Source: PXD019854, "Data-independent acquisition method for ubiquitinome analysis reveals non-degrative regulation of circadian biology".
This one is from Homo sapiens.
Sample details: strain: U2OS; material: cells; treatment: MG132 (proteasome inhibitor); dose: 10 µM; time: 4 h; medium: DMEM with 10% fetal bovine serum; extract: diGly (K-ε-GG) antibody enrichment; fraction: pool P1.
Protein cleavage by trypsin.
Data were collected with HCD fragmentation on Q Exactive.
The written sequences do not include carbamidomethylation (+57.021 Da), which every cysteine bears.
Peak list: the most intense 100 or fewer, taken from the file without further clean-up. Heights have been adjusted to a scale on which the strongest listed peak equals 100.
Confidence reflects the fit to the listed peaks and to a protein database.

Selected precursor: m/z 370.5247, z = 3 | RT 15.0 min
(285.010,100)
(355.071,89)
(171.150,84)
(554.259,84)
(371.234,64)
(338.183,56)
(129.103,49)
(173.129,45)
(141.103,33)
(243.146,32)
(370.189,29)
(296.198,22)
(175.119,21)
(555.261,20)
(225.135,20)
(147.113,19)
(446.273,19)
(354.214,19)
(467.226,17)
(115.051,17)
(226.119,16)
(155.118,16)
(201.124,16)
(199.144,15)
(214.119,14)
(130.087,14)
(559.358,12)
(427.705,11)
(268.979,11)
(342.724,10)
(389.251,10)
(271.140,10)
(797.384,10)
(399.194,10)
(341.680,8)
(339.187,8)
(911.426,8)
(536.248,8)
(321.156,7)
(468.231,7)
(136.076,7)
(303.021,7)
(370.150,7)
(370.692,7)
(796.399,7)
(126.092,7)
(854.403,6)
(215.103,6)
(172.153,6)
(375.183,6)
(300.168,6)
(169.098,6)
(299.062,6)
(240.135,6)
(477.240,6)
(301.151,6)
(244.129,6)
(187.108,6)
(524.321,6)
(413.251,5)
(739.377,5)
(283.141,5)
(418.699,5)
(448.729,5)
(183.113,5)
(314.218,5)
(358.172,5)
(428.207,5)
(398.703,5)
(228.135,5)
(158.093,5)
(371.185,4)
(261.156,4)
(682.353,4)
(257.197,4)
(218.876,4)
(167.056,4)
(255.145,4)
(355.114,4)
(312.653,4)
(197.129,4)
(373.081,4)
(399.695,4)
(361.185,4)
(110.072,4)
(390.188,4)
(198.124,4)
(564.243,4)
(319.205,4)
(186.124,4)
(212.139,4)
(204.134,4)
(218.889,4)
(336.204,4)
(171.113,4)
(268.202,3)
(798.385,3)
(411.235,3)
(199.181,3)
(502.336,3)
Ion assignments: imm(Y) (136.076), y1-NH3+ (158.093), a2+ (171.150), a2+ iso1 (172.153), y1+ (175.119), b2+ (199.144), y2-NH3+ (321.156), y2+ (338.183), y2+ iso1 (339.187), y5-NH3++ (390.188), y5++ (398.703), y3+ (467.226), y3+ iso1 (468.231), y4-H2O+ (536.248), y4+ (554.259), y4+ iso1 (555.261), y5+ (796.399), y6+ (911.426)
Potential peptides:
#1 VVDK[+114.0429]SEYR (0.99)
PTMs: a diglycine remnant of ubiquitin on K4 | Formula: C47H76N14O17 | Calculated mass: 1108.5513 Da | Error: +0.9 ppm | Intensity explained: 27% | Backbone bonds with an ion: 6 of 7 | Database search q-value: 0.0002 | Protein match: Condensin-2 complex subunit D3 (NCAPD3, P42695) | Residues: 364-371 | Taxon: Homo sapiens | Observed mass: 1108.552 Da | Residues whose order the peaks leave open: none